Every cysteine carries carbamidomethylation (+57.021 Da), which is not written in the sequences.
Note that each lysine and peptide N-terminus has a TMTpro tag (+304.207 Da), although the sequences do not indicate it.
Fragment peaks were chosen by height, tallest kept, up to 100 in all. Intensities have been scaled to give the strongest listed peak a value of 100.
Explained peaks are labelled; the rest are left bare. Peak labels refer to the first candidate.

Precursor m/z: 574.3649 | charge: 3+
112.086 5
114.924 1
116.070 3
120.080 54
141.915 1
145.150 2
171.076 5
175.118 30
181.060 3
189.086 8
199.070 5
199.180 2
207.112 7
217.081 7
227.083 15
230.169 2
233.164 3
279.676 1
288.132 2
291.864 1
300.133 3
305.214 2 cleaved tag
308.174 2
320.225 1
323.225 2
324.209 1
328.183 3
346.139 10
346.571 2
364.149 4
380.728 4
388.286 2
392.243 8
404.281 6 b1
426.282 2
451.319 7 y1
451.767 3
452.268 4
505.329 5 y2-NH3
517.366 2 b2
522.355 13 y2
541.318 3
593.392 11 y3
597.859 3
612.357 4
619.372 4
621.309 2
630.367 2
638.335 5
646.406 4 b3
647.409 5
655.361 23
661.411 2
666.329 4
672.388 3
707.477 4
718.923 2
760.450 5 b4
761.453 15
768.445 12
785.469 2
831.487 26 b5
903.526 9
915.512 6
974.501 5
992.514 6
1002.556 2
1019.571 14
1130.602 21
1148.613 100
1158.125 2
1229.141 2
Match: VLENAALLAAK
Reliability: good, 90%
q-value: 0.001
Order not shown by the fragments: A6-L8

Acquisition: Proteins were digested with trypsin. Recorded on Orbitrap Exploris 480. These are deconvoluted peaks, so an ion of higher charge, the precursor included, can appear at its 1+ m/z.